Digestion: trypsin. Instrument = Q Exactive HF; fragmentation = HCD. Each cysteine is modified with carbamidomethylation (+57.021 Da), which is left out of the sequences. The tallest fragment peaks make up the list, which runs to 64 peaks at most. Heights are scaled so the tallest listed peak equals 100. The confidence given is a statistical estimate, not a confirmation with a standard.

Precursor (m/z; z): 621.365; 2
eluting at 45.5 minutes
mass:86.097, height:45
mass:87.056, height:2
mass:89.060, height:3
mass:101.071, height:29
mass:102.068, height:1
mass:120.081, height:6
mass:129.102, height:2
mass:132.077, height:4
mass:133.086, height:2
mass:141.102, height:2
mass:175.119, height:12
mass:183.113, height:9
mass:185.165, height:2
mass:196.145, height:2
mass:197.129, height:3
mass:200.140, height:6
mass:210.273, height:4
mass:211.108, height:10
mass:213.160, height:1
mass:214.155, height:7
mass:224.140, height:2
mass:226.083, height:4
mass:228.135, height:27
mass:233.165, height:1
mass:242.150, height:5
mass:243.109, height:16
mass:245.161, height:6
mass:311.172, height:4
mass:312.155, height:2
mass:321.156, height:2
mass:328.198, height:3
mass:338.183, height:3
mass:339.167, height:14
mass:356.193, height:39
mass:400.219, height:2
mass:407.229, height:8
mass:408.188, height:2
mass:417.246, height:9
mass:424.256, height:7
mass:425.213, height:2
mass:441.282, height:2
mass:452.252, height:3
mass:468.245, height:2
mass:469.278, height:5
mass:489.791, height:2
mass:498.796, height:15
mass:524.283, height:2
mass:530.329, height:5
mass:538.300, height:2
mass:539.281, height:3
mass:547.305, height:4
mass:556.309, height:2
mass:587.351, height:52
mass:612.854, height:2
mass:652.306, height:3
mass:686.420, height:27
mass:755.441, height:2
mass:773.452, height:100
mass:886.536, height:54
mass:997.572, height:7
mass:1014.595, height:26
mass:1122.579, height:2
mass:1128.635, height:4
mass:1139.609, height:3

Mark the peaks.
ion	m/z
y1 +R	175.119
y3 +LE	417.246
y4 +L	530.329
y5 +G	587.351
y6 +V	686.420
y7 +S	773.452
y8 +L	886.536
y9 +Q	1014.595
y10 +N	1128.635
b2 +LN	228.135
b3 +Q	356.193
b4 +L	469.278
b5 +S	556.309
y3-NH3	400.219
y7-H2O	755.441
y9-NH3	997.572
y9-H2O^2+	498.796
b2-NH3	211.108
b3-H2O	338.183
b3-NH3	339.167
b4-NH3	452.252
b5-H2O	538.300
b5-NH3	539.281
a2	200.140
a3	328.198
a4	441.282
parent-NH3^2+	612.854
int. QL-CO	214.155
int. QL	242.150
int. NQ	243.109
immonium L/I	86.097
immonium N	87.056
immonium Q	101.071

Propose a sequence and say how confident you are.
LNQLSVGLLER
Confidence: 99%

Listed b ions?
b2, b3, b4 and b5.